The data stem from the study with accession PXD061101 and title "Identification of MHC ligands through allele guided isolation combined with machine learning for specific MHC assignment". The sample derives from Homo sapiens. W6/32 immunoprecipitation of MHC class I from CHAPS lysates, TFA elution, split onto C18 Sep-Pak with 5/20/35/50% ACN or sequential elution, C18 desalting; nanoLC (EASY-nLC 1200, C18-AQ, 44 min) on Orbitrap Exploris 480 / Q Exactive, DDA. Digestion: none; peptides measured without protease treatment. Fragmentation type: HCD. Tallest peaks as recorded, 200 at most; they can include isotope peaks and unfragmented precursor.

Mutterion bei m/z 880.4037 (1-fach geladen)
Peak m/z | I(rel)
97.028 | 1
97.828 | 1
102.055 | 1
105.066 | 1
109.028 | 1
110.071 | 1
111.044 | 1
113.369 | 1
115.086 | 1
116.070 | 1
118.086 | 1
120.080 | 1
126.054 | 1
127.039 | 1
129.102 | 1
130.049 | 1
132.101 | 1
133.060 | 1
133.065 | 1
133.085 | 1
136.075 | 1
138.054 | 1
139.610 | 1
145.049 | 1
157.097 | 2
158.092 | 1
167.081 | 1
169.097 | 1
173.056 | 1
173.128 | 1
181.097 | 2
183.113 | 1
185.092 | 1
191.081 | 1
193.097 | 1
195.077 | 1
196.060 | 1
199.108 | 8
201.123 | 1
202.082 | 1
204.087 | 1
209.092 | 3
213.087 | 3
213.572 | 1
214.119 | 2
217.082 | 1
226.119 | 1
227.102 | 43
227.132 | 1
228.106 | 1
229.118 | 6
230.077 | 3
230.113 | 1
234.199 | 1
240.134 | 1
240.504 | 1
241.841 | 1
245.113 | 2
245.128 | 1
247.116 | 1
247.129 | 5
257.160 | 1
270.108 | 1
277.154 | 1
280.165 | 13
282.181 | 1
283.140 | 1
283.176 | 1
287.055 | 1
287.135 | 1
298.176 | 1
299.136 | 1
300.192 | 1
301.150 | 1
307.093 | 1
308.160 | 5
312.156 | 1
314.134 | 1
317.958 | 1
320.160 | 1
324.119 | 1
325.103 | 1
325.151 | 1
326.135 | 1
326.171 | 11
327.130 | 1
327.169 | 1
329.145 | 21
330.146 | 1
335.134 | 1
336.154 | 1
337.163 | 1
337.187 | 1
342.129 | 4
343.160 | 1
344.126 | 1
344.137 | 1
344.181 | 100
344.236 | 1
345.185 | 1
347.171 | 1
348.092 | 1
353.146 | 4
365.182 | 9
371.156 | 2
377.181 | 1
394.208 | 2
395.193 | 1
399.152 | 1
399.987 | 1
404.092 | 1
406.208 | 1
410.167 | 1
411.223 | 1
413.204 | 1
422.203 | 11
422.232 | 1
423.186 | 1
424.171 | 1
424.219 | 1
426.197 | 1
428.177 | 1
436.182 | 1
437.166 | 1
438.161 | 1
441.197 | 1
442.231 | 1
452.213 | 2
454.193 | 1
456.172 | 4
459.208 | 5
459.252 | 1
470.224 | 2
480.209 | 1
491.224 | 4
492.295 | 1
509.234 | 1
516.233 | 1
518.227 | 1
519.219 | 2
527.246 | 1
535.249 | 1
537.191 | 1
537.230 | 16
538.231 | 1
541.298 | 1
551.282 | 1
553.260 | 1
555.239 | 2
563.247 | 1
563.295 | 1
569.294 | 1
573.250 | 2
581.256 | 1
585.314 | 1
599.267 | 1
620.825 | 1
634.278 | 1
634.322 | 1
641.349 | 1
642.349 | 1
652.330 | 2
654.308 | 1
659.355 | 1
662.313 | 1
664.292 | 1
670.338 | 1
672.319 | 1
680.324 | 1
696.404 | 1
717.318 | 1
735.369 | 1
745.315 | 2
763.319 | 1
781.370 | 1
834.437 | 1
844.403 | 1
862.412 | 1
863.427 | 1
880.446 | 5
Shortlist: {"(-17.03)-QPVGGDPEV": 0.99}
PTMs: cyclisation to pyroglutamate on the N-terminus; Precursor mass error: -1.1 ppm; Backbone bonds with an ion: 7 of 8; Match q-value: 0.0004; From protein: SHC-transforming protein 1 (SHC1, P29353); Position in protein: 398-406
Peak labels: 344.18 y3+ | 227.10 internal PE | 329.15 internal VGGD | 537.23 b6+ | 280.17 a3+ | 326.17 y3-H2O+ | 422.20 b5+ | 365.18 b4+ | 199.11 internal PE-CO | 229.12 y2-H2O+ | 308.16 b3+ | 247.13 y2+ | 459.21 y4+ | 342.13 internal DPE | 209.09 b2+ | 230.08 internal GGD | 213.09 internal DP | 555.24 y6-H2O+ | 157.10 internal VG | 394.21 a5+ | 519.22 b6-H2O+ | 745.32 b8-H2O+ | 214.12 internal VGG | 181.10 a2+ | 573.25 y6+ | 270.11 internal GDP | 327.13 internal GGDP | 129.10 internal VG-CO | 337.19 a4+ | 345.19 y3+ iso1 | 634.28 b7+ | 426.20 internal PVGGD | 763.32 b8+ | 672.32 y7+ | 185.09 internal DP-CO | 509.23 a6+ | 399.15 internal GDPE | 102.06 imm E | 441.20 y4-H2O+ | 118.09 y1+ | 324.12 internal DPE-H2O | 228.11 internal PE iso1 | 538.23 b6+ iso1 | 330.15 internal VGGD iso1 | 516.23 y5+ | 654.31 y7-H2O+ | 347.17 b4-H2O+ | 173.06 internal GD